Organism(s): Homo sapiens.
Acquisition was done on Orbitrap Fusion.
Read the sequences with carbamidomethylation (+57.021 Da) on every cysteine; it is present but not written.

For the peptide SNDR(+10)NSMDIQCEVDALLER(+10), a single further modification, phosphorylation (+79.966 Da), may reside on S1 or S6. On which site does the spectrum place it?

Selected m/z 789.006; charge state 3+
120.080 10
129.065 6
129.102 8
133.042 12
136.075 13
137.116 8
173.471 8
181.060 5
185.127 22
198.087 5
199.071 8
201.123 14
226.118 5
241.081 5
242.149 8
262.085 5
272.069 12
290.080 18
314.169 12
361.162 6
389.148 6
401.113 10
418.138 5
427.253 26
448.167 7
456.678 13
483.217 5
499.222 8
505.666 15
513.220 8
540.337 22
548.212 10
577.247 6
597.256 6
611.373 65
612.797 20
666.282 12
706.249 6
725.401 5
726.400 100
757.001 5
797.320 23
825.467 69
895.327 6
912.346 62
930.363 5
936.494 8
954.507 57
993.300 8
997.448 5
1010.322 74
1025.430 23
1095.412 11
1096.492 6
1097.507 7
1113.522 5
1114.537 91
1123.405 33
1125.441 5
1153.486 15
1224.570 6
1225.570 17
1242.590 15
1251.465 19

On the basis of b4 at 483.217 and b5 at 597.256, the site that fits is S6, not S1. Localized to S6: SNDR(+10)NS(ph)MDIQCEVDALLER(+10).

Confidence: 90%
Other contenders: S(ph)NDR(+10)NSMDIQCEVDALLER(+10), 10%
Assigned peaks, taking the likeliest candidate: 133.042 -> imm C(cam), 185.127 -> y1, 242.149 -> internal-IQ, 262.085 -> internal-CE-CO, 272.069 -> internal-CE-H2O, 290.080 -> internal-CE, 314.169 -> y2, 389.148 -> internal-CEV, 418.138 -> internal-QCE, 427.253 -> y3, 456.678 -> b8-H3PO4^2+, 483.217 -> b4, 505.666 -> b8^2+, 513.220 -> b9-H3PO4^2+, 540.337 -> y4, 577.247 -> b10-H3PO4^2+, 597.256 -> b5, 611.373 -> y5, 612.797 -> y10-H2O^2+, 666.282 -> b6-H3PO4, 706.249 -> b11^2+, 726.400 -> y6, 797.320 -> b7-H3PO4, 825.467 -> y7, 912.346 -> b8-H3PO4, 936.494 -> y8-H2O, 954.507 -> y8, 993.300 -> b8-NH3, 1010.322 -> b8, 1025.430 -> b9-H3PO4, 1095.412 -> a9, 1097.507 -> y9-NH3, 1114.537 -> y9, 1123.405 -> b9, 1153.486 -> b10-H3PO4, 1225.570 -> y10-NH3, 1242.590 -> y10, 1251.465 -> b10